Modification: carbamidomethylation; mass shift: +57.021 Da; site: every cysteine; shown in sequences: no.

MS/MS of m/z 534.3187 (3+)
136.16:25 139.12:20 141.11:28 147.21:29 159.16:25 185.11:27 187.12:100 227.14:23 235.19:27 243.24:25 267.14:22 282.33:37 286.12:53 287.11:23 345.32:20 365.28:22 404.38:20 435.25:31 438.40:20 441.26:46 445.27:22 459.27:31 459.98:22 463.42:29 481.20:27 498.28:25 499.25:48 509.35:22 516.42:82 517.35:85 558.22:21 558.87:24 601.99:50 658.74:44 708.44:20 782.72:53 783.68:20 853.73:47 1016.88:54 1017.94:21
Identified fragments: immonium Y = 136.16, y1+ = 147.21, a2+ = 159.16, b2+ = 187.12, b3+ = 286.12, y4-H2O+ = 438.40, y11++ = 601.99, y12++ = 658.74, y7+ = 782.72, y7+ isotope = 783.68, y8+ = 853.73, y9+ = 1016.88, y9+ isotope = 1017.94
Assignment: ADVLSVYAGLRPLVK [high]
PTMs: none; Chemical formula: C74H125N19O20; Calculated monoisotopic mass: 1599.9348 Da; Precursor error: -0.3 ppm; Share of listed intensity explained: 39%; Bond coverage: 7 of 14; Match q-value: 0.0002; Source protein: Glycerol-3-phosphate dehydrogenase (DR_1019, Q9RVK8); Residues: 331-345; Organism: Deinococcus radiodurans; Order not fixed by the main ion series: A1-D2, S5-V6, G9-V14

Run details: Sample organism: Deinococcus radiodurans R1 = ATCC 13939 = DSM 20539. Conditions of this sample: strain: R1 (ATCC 13939); material: whole-cell lysate; genotype: wild type; treatment: 8-oxoG-modified RNA bait; medium: TGY; time: harvested at OD600 0.8; extract: RNA affinity pull-down eluate. Proteolytic enzyme: trypsin. Fragment ions were generated by HCD. The fragment scans are low resolution (about ±0.5 m/z).